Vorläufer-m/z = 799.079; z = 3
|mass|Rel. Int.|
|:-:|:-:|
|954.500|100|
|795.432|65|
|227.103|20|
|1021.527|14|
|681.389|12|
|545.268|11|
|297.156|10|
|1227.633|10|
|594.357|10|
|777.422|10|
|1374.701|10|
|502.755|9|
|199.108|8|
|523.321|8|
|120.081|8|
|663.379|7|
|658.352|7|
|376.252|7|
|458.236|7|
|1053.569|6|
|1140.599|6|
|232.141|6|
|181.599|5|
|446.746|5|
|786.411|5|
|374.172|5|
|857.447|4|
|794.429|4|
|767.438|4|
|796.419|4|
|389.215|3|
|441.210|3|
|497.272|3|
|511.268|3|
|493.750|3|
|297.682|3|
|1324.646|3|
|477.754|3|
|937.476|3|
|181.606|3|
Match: (tmtpro)-AFASNPEFSSVPAQISPEGR [0.99]
Modifications: a TMTpro tag on the N-terminus; Monoisotopic mass: 2394.2140 Da; Explained intensity: 90%; Bond coverage: 16 of 19; From protein: Talin-1 (Tln1, P26039); Position in protein: 1574-1593; Taxon: Mus musculus; Neutral mass: 2394.215 Da; Residues the ladder does not order: P6-E7, P17-E18, G19-R20
Peak assignments:
- 120.081: immonium F
- 199.108: PE-CO internal
- 227.103: PE internal
- 232.141: y2
- 297.156: PAQ internal
- 374.172: PEF internal
- 376.252: b1
- 441.210: y4-NH3
- 458.236: y4
- 477.754: y9 2+
- 497.272: PAQIS internal
- 523.321: b2
- 545.268: y5
- 594.357: b3
- 658.352: y6
- 663.379: b4-H2O
- 681.389: b4
- 767.438: a5
- 777.422: b5-H2O
- 786.411: y7
- 795.432: b5
- 857.447: y8
- 937.476: y9-NH3
- 954.500: y9
- 1021.527: b7
- 1053.569: y10
- 1140.599: y11
- 1227.633: y12
- 1324.646: b10-H2O
- 1374.701: y13

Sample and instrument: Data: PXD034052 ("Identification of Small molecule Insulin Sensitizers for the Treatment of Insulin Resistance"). Organism of origin: Mus musculus. The sample: multiplex: pooled TMTpro-16plex channels of mixed experimental conditions. Proteins were subjected to digestion with trypsin. Instrument and fragmentation method: Orbitrap Eclipse, HCD.